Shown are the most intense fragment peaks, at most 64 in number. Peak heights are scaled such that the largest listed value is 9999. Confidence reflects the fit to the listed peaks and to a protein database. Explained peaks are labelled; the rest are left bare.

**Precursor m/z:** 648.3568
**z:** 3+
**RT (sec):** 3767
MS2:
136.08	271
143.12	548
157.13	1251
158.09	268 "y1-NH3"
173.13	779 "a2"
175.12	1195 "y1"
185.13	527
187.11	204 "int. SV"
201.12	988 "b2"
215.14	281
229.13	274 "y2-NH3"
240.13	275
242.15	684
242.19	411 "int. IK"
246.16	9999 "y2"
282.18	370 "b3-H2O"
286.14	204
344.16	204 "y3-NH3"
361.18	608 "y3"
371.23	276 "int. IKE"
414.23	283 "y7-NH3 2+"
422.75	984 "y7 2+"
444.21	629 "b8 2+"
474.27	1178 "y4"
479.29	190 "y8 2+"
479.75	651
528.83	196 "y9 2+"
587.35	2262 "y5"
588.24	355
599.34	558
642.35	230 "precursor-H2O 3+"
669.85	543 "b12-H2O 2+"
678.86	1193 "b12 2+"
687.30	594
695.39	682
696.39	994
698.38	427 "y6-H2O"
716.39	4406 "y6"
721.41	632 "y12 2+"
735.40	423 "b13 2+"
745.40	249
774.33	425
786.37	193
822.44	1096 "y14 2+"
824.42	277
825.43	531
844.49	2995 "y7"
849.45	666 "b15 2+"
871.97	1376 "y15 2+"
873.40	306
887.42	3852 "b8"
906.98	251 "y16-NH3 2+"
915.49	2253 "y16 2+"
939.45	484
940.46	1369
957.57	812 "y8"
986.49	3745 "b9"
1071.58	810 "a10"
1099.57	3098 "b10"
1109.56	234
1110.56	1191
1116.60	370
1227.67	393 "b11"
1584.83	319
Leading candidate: LSVSDRNDVIKEILDAR
Probability: 0.50
Runners-up: LSVSDRNDVLKEILDAR (confidence 0.50)
I/L variants: identical fragment masses.
Observed mass: 1942.049 Da

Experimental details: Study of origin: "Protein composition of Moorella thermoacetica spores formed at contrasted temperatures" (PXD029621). Organism(s): Moorella thermoacetica ATCC 39073. Spores lysed by bead beating, proteins given a short SDS-PAGE migration and in-gel trypsin digestion; nanoLC C18 75-min gradient on a Q Exactive Plus, data-dependent HCD, label-free spectral counting. Sample details: strain: ATCC 39073; material: spores; treatment: sporulation at 55 °C; medium: meat liver agar; extract: total spore protein extract. The peptides result from digestion with trypsin. Instrument = Exactive Plus; fragmentation = HCD.